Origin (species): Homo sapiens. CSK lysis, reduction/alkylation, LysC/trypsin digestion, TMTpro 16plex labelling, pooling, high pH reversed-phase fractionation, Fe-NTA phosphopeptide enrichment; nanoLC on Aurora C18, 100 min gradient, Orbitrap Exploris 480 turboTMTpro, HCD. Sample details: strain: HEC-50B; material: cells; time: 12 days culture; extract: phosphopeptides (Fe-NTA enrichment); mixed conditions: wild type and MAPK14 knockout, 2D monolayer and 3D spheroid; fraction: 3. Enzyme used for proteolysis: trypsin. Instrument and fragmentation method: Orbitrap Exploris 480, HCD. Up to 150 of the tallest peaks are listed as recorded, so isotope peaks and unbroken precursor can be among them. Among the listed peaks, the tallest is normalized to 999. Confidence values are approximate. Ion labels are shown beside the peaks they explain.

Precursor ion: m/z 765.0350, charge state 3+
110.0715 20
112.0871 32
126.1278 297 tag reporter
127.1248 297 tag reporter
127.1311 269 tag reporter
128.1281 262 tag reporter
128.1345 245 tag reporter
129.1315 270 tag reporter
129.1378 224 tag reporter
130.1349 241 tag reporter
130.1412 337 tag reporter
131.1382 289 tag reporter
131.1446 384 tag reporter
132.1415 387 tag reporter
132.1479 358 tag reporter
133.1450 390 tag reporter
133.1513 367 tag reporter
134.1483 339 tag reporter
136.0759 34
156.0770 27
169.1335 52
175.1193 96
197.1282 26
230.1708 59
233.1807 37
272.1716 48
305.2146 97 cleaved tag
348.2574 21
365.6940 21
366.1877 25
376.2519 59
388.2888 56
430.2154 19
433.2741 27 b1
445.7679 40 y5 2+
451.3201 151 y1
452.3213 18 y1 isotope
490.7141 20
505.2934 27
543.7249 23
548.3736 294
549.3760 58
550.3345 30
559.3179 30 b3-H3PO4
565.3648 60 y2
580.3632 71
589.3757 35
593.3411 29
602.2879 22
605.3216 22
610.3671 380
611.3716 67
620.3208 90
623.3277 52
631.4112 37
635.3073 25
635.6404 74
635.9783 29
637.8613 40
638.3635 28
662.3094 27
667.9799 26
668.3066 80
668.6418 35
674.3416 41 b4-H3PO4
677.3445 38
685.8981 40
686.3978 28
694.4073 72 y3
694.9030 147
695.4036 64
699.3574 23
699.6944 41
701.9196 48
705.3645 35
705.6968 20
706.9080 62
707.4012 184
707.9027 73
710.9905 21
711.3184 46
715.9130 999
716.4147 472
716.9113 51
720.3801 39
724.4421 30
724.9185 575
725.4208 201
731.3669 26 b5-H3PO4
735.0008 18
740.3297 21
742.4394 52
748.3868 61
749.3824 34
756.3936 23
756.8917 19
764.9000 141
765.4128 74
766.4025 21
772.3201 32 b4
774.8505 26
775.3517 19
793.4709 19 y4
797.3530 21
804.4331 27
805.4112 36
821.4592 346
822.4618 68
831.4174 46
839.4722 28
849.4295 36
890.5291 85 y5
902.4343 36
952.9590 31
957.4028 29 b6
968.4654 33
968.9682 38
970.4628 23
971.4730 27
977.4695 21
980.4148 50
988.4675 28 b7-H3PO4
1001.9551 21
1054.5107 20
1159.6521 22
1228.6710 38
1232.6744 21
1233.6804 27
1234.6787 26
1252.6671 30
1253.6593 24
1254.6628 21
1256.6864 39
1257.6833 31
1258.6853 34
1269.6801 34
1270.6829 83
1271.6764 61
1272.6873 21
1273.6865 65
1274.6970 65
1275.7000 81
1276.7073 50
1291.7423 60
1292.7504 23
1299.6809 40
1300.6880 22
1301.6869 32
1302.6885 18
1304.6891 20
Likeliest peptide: [+304.2071]-QS[+79.9663]GDGQESTEPVENK[+304.2071] [90%]
Modifications: a TMTpro tag on the N-terminus, phosphorylation on S2 and a TMTpro tag on K15
Theoretical neutral mass: 2292.0768 Da
Precursor error: +2.8 ppm
Share of listed intensity explained: 42%
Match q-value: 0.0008
Source protein: Protein CASC3 (CASC3, O15234)
Position in protein: 147-161
Precursor neutral mass: 2292.083 Da